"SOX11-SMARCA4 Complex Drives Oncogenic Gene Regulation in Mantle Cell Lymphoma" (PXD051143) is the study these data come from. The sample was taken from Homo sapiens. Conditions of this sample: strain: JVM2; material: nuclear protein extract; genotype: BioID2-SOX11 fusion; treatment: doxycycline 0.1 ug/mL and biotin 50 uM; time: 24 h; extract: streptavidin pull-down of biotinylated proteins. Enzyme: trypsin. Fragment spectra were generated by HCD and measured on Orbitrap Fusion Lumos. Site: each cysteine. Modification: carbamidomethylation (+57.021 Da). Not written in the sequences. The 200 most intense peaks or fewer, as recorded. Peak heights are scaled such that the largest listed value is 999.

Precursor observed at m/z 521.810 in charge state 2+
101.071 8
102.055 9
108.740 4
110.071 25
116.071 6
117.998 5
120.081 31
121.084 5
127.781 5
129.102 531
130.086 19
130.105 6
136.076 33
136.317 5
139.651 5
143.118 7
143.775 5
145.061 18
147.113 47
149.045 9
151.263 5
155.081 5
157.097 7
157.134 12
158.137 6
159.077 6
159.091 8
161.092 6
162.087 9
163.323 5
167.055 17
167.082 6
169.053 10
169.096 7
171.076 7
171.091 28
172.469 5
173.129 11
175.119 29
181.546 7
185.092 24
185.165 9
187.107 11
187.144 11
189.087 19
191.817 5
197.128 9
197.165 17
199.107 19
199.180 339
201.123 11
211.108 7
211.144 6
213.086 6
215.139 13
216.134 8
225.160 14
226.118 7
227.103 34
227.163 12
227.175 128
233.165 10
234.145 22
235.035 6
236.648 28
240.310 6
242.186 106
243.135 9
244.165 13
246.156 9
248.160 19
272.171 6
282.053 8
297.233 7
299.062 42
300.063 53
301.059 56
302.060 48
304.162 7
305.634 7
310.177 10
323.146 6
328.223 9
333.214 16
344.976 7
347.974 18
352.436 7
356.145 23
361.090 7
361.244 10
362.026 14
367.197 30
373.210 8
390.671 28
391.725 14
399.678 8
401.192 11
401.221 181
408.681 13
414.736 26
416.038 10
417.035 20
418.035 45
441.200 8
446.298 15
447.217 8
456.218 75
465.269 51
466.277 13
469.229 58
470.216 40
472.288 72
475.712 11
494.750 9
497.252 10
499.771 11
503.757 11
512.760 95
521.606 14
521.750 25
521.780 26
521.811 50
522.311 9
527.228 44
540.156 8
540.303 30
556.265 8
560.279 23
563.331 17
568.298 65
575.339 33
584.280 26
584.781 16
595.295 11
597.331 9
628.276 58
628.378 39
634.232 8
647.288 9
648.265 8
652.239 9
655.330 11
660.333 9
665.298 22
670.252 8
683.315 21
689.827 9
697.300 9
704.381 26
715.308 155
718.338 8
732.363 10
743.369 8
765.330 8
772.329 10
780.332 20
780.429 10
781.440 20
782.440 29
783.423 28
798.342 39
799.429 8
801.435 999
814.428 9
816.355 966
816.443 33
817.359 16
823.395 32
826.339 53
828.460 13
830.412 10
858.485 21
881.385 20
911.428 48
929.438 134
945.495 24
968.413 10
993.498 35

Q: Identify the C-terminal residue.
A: Residue: lysine (K).

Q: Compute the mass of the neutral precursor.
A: Taking the proton mass 1.00728 off the m/z and then multiplying by 2 gives 1041.605 Da.

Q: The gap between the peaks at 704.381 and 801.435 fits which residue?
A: A gap of 97.054 fits proline (P), residue mass 97.053.

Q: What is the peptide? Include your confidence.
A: LKPEELVSK
Conf.: confident

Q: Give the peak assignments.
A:
y1	147.113
y2	234.145
y3	333.214
y4	446.298
y5	575.339
y6	704.381
y7	801.435
y7^2	401.221
y8^2	465.269
b2	242.186
y1-H2O	129.102
y1-NH3	130.086
y2-H2O	216.134
y4-NH3^2	215.139
y7-H2O	783.423
b2-NH3	225.160
precursor^2	521.811
int. PEE	356.145
int. PEEL	469.229
int. PEELV	568.298
int. PEELVS	655.330
imm E	102.055
y1-H2O+i	130.105
precursor^2+i	522.311
Probably co-isolated: LLTSTCGYK [z=2] - b2 227.175, y2 310.177, b3 328.223, y3 367.197, y4 527.228, y5 628.276, y6 715.308, y7 816.355, y8 929.438